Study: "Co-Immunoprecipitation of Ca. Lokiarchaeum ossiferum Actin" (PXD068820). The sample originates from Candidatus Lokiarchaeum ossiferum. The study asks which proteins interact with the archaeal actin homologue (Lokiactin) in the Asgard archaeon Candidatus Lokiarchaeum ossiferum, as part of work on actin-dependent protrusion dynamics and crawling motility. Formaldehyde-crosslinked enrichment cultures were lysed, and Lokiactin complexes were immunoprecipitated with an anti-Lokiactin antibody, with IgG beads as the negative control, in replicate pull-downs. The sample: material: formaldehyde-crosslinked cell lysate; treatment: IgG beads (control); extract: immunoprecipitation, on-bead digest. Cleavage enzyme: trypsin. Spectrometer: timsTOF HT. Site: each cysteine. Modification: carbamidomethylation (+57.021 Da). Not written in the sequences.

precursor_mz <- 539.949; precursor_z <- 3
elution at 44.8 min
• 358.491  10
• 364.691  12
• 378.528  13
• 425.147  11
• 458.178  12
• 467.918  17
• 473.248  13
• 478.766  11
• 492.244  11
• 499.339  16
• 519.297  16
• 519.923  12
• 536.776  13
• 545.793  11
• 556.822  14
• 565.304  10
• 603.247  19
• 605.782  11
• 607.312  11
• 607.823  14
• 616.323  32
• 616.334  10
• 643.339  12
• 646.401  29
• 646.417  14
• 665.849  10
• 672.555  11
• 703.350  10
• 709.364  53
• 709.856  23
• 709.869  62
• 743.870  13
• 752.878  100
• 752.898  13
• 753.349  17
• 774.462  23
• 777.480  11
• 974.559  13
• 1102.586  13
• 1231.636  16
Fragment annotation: 499.339: y4+; 646.401: y5+ +F; 774.462: y6+ +Q; 1102.586: y9+ +EAQ; 1231.636: y10+ +E; 616.323: y10++; 709.364: y11++ +W; 752.878: y12++ +S; 478.766: y8-NH3++; 607.312: y10-H2O++; 743.870: y12-H2O++; 709.869: y11++ isotope
Candidates:
* ISWEEAQQFVRPK (99%)
Intensity explained: 51%; Bond coverage: 7 of 12; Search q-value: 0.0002; Protein: Ketoisovalerate oxidoreductase subunit VorA (NEF87_002421, A0ABY6HRK0); Residues: 189-201; Organism: Candidatus Lokiarchaeum; Residues whose order the peaks leave open: E5-Q7, V10-K13